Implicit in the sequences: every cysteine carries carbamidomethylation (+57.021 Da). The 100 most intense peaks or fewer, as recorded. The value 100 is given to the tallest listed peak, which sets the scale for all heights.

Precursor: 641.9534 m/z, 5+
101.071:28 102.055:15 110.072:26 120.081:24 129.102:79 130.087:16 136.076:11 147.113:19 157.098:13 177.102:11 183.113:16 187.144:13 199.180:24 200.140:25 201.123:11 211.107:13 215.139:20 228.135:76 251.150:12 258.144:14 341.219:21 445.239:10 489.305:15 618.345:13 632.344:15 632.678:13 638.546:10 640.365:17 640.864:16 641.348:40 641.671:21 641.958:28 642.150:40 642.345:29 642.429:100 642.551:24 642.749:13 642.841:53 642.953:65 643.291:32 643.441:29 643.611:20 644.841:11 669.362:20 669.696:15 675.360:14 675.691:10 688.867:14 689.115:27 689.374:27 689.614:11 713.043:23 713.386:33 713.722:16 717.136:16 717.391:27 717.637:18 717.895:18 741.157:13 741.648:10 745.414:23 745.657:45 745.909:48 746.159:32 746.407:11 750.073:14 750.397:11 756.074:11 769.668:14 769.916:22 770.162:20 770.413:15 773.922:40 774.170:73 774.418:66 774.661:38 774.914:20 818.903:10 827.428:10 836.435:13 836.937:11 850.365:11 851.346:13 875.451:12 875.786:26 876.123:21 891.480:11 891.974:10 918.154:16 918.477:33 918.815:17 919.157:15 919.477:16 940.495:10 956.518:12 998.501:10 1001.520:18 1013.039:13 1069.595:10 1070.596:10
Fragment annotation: 129.102 [y(1)-H2O], 228.135 [b(2)], 101.071 [imm Q], 689.374 [y(6)], 110.072 [imm H], 875.786 [y(22)^3+ isotope], 200.140 [a(2)], 341.219 [b(3)], 876.123 [y(22)^3+ 2nd isotope], 147.113 [y(1)], 130.087 [y(1)-NH3], 918.154 [y(23)^3+], 102.055 [imm E], 489.305 [y(4)], 632.344 [y(16)^3+], 675.360 [y(17)^3+], 258.144 [y(2)-NH3], 632.678 [y(16)^3+ isotope], 211.107 [b(2)-NH3], 618.345 [y(5)], 875.451 [y(22)^3+], 644.841 [y(11)^2+], 891.480 [y(15)^2+], 827.428 [y(14)^2+], 891.974 [y(15)^2+ isotope], 818.903 [y(14)-NH3^2+], 675.691 [y(17)^3+ isotope], 1069.595 [b(9)], 638.546 [prec-NH3^5+], 1070.596 [b(9) isotope]
Sequences that fit:
1) INLLKETEQLEIKEVHIEKNDAETLQK 0.99
Formula: C140H237N37O48
Intensity explained: 26%
Protein's organism: Homo sapiens
Observed mass: 3204.731 Da

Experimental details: Derived from Homo sapiens. The proteins were cleaved with trypsin. Which fragmentation method? HCD.